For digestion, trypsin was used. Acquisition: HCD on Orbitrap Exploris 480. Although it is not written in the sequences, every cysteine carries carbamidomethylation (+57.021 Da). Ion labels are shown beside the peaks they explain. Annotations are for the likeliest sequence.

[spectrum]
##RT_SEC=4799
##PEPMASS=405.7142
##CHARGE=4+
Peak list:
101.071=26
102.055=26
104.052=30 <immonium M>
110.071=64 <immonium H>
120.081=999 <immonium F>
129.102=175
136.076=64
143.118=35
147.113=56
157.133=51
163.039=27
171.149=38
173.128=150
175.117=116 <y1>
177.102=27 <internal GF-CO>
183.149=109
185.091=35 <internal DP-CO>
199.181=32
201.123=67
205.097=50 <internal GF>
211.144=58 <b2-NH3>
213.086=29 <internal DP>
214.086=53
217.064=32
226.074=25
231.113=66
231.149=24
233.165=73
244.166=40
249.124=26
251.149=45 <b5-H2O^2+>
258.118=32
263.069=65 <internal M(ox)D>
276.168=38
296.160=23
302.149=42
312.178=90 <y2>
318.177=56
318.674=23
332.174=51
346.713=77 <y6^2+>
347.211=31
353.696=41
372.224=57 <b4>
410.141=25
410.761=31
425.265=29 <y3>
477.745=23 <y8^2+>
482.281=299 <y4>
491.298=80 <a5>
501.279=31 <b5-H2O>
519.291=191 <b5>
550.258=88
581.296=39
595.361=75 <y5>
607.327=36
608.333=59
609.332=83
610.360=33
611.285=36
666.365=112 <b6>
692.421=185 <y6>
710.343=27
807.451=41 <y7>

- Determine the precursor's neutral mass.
  1618.828 Da, which is the difference m/z − 1.00728 multiplied by 4.

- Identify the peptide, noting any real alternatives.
  KVSGFFM(ox)DPLGIHR (prob. 99%)

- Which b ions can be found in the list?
  b4, b5 and b6.

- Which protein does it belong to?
  Dipeptide binding component of ABC transporter (dppA, Q1ML81, Rhizobium johnstonii), residues 510 to 523; it is shared, with other genes numbering 11.

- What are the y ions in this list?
  y1, y2, y3, y4, y5, y6, y7 and y8.